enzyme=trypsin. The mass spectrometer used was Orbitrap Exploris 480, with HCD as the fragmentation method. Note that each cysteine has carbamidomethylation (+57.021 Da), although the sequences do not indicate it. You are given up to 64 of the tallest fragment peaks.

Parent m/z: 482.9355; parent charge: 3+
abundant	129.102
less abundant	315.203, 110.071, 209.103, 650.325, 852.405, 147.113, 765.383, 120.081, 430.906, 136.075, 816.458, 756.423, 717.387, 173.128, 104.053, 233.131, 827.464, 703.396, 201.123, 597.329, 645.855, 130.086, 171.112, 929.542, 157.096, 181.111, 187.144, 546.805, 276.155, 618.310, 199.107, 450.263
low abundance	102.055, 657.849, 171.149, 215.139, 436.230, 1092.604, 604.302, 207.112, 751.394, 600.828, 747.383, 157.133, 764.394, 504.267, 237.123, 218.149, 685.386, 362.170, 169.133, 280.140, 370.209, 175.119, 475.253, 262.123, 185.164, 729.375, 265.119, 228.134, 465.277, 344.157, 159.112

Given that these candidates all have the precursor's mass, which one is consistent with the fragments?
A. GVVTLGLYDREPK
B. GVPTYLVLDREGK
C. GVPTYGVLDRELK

GVPTYLVLDREGK, candidate B. Matches among the b and y ions: 3 for A, 11 for B and 8 for C.

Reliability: 99%
Fragment ions:
- imm. E, 102.055
- a2+, 129.102
- y1-NH3+, 130.086
- imm. Y, 136.075
- y1+, 147.113
- b2+, 157.096
- int. PTY-H2O, 344.157
- int. PTY, 362.170
- y11+++, 430.906
- y8++, 465.277
- int. PTYL, 475.253
- y9++, 546.805
- y10++, 597.329
- y5+, 604.302
- y11++, 645.855
- y6+, 717.387
- y7+, 816.458
- y8+, 929.542
- y9+, 1092.604